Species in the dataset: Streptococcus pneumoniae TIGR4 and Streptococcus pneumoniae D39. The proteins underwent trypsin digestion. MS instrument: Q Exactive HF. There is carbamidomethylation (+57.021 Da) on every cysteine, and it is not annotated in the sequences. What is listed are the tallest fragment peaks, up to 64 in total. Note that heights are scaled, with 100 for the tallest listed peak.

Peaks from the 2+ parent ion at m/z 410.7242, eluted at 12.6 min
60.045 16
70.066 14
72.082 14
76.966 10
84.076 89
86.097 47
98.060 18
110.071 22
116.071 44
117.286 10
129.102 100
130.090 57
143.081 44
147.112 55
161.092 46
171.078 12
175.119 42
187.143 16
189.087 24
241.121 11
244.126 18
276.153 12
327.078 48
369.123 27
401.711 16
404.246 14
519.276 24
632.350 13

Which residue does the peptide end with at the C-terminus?
Lysine (K)

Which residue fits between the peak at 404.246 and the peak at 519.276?
Taking the difference yields 115.030, in agreement with aspartate (D), residue mass 115.027.

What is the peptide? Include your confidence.
STIDKEK
Probability: 0.99

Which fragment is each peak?
129.10 [y1-H2O], 147.11 [y1], 86.10 [imm L/I], 161.09 [a2], 519.28 [y4], 189.09 [b2], 60.05 [a1], 401.71 [p-H2O++], 404.25 [y3], 632.35 [y5], 276.15 [y2], 171.08 [b2-H2O]